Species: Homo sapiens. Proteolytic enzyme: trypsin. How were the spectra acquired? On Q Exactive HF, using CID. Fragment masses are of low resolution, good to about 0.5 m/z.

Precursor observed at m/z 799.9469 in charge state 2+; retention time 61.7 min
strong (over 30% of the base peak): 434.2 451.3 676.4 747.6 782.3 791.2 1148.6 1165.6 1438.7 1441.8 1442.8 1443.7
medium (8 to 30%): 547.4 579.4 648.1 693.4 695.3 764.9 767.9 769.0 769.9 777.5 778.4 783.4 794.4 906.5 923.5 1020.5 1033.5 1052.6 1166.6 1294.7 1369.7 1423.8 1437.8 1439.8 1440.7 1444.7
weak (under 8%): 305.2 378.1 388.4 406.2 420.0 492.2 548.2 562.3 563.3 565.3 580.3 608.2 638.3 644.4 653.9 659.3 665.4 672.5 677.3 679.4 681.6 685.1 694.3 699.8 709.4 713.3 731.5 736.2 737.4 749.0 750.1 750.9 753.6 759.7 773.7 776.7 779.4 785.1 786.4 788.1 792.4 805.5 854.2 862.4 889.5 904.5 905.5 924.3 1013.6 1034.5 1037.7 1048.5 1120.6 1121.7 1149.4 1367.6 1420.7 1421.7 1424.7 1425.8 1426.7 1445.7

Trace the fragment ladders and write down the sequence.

The precursor ion at m/z 799.9469 carries charge 2+, so its neutral mass is 1597.879 Da.

Reading from the C-terminal end, the y series starts at water plus a proton (19.018):
y1 451.3: +432.3 = K(+304.21)
y2 579.4: +128.1 = Q
y3 693.4: +114.0 = N
y4 794.4: +101.0 = T
y5 923.5: +129.1 = E
y6 1052.6: +129.1 = E
y7 1165.6: +113.0 = L/I
Beyond the last y ion, up to the whole peptide (MH+): 433.3 = E with the terminal +304.21

b ions: N-terminus first, starting mass one proton (1.007):
b1 434.2: +433.2 = E with the terminal +304.21
b2 547.4: +113.2 = L/I
b3 676.4: +129.0 = E
b4 805.5: +129.1 = E
b5 906.5: +101.0 = T
b6 1020.5: +114.0 = N
b7 1148.6: +128.1 = Q
Interval from the last b ion to the full peptide (MH+ less H2O): 432.3 = K(+304.21)

Record: peptide [+304.2071]-ELEETNQK[+304.2071], matched; mass 1597.881 Da, calculated. These steps cannot tell L from I.

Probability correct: 0.99
Peaks accounted for: 406.2: a1, 434.2: b1, 451.3: y1, 547.4: b2, 548.2: b2 M+1, 579.4: y2, 580.3: y2 M+1, 676.4: b3, 677.3: b3 M+1, 693.4: y3, 694.3: y3 M+1, 777.5: y4-NH3, 778.4: y4-NH3 M+1, 791.2: parent-H2O^2+, 794.4: y4, 805.5: b4, 905.5: y5-H2O, 906.5: b5, 923.5: y5, 924.3: y5 M+1, 1020.5: b6, 1052.6: y6, 1120.6: a7, 1148.6: b7, 1149.4: b7 M+1, 1165.6: y7, 1166.6: y7 M+1